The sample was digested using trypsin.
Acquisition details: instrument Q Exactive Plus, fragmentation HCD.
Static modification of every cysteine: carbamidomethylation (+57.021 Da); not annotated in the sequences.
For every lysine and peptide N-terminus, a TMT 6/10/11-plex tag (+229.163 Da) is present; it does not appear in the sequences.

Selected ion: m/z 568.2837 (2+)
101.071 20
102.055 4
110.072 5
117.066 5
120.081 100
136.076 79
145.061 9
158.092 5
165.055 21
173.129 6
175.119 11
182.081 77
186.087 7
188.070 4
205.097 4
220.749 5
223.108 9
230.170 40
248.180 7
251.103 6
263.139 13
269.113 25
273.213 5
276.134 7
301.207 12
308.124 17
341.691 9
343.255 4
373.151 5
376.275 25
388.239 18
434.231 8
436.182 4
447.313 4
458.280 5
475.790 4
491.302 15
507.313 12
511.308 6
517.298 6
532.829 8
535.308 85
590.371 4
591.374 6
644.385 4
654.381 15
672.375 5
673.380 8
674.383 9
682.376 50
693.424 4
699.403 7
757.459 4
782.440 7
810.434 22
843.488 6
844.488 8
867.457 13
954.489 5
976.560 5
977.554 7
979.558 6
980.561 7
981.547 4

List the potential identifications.
ASFFQGSY - 99%

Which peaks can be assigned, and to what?
imm Q at 101.07, internal GS-CO at 117.07, imm F at 120.08, imm Y at 136.08, internal GS at 145.06, internal QG-CO at 158.09, y1 at 182.08, internal QG at 186.09, intact tag at 230.17, y2-H2O at 251.10, y2 at 269.11, a1 at 273.21, internal FQ at 276.13, b1 at 301.21, y3-H2O at 308.12, b2 at 388.24, y4-H2O at 436.18, a3 at 507.31, b3-H2O at 517.30, b3 at 535.31, a4 at 654.38, b4 at 682.38, a5 at 782.44, b5 at 810.43, b6 at 867.46, b7 at 954.49

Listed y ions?
y1 and y2.

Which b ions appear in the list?
b1, b2, b3, b4, b5, b6 and b7.